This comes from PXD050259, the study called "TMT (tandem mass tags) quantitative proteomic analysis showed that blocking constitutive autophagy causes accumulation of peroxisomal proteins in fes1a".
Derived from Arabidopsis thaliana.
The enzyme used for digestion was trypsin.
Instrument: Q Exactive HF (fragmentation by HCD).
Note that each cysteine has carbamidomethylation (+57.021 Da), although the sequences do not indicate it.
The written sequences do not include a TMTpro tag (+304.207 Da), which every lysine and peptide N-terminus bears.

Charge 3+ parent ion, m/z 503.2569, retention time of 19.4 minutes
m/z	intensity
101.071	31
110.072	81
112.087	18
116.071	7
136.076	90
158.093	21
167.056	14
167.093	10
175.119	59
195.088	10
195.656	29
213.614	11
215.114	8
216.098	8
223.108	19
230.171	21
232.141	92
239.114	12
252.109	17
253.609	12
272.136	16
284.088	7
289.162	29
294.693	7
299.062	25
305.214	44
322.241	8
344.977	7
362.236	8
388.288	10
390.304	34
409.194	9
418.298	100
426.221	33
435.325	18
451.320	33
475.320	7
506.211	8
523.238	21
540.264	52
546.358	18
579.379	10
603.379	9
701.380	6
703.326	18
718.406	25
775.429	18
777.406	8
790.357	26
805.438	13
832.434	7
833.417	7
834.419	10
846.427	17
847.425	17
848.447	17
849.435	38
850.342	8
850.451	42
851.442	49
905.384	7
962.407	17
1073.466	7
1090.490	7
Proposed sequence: IQGDSYNHNR
Probability: 0.99
Elemental formula: C57[13C]7H99N19[15N]2O21 | Calculated monoisotopic mass: 1506.7500 Da | Error: -0.7 ppm | Matched intensity: 56% | Backbone bonds with an ion: 9 of 9 | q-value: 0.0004 | Protein: Small ribosomal subunit protein uS2m (RPS2, Q9GCB9) | Species: Arabidopsis thaliana | Precursor neutral mass: 1506.749 Da | Order not fixed by the main ion series: none
Identified fragments:
b1: 418.30
imm(Y): 136.08
imm(H): 110.07
y1: 175.12
y4: 540.26
whole tag: 305.21
a1: 390.30
y3: 426.22
imm(Q): 101.07
y2: 289.16
y6: 790.36
b4: 718.41
y1-NH3: 158.09
y4-NH3: 523.24
y5: 703.33
b2: 546.36
imm(R-NH3): 112.09
y8: 962.41
int(NH): 252.11
y2-NH3: 272.14
b5: 805.44
y3++: 213.61
b3: 603.38
y3-NH3: 409.19
y7: 905.38
b4-NH3: 701.38